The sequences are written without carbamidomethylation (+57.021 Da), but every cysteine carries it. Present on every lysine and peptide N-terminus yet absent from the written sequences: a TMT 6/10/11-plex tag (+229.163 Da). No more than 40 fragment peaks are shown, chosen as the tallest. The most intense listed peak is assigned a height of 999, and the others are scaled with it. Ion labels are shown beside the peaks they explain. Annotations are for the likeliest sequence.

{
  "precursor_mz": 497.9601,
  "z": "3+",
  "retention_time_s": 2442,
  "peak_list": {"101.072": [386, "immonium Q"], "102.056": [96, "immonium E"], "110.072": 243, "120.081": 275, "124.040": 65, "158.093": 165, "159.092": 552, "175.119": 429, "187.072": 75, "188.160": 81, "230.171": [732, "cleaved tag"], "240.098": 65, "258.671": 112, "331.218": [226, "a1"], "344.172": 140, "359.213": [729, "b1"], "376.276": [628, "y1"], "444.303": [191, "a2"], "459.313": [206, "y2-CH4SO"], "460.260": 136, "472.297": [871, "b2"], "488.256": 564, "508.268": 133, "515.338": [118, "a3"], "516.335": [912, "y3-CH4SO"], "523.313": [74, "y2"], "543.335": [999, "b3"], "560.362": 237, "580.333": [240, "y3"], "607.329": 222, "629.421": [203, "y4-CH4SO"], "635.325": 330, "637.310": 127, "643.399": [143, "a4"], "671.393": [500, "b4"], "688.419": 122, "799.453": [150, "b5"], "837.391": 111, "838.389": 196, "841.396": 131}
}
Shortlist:
1) EIAQQLGM(ox)K, 99%
Mods: oxidation on M8
Formula: C59[13C]8H116N14[15N]2O19S
Theoretical neutral mass: 1490.8532 Da
Mass error: +3.5 ppm
Observed mass: 1490.858 Da
Residues the ladder does not order: none

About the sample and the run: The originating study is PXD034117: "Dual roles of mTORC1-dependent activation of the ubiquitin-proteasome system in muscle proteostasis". The sample was taken from Mus musculus. Sample details: material: skeletal muscle. Enzyme: trypsin. Acquired on Q Exactive HF.